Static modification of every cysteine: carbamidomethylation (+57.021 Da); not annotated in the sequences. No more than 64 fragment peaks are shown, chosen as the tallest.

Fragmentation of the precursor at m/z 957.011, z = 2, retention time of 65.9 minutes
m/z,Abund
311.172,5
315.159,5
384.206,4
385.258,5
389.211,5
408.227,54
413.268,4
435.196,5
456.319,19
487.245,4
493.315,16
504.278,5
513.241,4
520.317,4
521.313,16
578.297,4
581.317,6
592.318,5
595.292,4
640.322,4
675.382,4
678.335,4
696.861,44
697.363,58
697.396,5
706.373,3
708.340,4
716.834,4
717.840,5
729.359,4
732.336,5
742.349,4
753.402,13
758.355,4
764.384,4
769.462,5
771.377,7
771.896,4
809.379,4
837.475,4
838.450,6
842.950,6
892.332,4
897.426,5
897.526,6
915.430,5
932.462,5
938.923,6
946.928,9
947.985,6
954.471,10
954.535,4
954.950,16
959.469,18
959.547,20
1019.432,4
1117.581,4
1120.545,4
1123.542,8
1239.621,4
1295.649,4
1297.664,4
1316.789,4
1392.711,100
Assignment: FLFIPGPEDAGPSTVLPR
ID confidence: probable, 90%
Matched intensity: 52%
Bond coverage: 7 of 17
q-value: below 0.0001
Marked peaks: 385.258: y3, 408.227: b3, 493.315: a4, 521.313: b4, 675.382: b6, 696.861: y14(2+), 697.363: y14(2+) 13C, 753.402: y15(2+), 769.462: y7, 897.526: y9, 1295.649: y13, 1392.711: y14

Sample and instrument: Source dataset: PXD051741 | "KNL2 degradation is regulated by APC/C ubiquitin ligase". Organism of origin: Arabidopsis thaliana. Conditions of this sample: extract: IgG bead affinity purification, in-gel tryptic digest. The proteins underwent trypsin digestion. The data come from maXis.